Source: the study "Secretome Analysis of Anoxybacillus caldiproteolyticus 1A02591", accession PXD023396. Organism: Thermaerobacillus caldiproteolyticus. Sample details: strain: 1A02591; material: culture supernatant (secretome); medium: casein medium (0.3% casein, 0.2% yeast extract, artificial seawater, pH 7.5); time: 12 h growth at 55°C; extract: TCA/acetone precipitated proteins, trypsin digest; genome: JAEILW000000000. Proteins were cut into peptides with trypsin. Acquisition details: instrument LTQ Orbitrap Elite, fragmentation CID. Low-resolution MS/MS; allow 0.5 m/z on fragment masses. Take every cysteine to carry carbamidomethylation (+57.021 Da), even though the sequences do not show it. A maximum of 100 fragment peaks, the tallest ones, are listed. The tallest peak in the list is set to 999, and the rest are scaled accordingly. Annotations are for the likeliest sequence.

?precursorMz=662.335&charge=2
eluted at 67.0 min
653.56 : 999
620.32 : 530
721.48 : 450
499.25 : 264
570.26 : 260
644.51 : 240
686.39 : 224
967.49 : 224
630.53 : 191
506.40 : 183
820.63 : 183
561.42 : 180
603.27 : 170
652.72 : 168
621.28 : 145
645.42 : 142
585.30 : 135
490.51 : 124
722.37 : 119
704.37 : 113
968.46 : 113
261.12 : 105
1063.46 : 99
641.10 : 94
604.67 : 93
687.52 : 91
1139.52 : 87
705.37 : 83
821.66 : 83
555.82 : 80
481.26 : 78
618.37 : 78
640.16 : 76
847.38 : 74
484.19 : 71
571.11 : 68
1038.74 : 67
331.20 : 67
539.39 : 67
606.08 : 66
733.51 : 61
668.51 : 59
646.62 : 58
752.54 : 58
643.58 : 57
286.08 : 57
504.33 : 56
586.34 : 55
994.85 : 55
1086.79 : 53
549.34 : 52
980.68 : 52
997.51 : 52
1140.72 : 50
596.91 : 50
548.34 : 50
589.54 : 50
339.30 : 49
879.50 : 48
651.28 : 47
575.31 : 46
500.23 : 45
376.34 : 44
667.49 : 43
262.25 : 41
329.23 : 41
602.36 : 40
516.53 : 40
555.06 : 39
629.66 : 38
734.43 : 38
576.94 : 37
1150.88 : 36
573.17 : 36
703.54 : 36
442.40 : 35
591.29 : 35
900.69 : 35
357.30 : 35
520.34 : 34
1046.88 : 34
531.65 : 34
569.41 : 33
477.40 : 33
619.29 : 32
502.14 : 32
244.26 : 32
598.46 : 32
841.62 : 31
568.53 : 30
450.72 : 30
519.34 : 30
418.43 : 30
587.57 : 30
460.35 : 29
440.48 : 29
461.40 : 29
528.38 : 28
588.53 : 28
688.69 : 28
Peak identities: y2 at 261.12 | y3 at 376.34 | y5 at 620.32 | y6 at 721.48 | y8 at 967.49 | y10 at 1139.52 | y10^2 at 570.26 | b4 at 357.30 | b5 at 504.33 | b7 at 704.37 | b10 at 1063.46 | y10-H2O^2 at 561.42 | b4-H2O at 339.30 | b6-H2O at 585.30 | b7-H2O at 686.39 | a4 at 329.23 | b6 or y5-NH3 at 603.27 | precursor-H2O^2 at 653.56 | b6-H2O M+1 at 586.34 | y5 M+1 at 621.28 | b7-H2O M+1 at 687.52 | y6 M+1 at 722.37 | y8 M+1 at 968.46
Call: IATAM[Oxidation]VTPFDNK
Estimated confidence: 0.99
Elemental formula: C58H94N14O19S | Monoisotopic mass: 1322.6540 Da | Intensity explained: 47% | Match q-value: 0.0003 | From protein: 4-hydroxy-tetrahydrodipicolinate synthase (dapA, A0A7W0BWW7) | Species: Thermaerobacillus caldiproteolyticus | Observed mass: 1322.655 Da | Order not shown by the fragments: I1-A2, T3-A4, P8-F9, N11-K12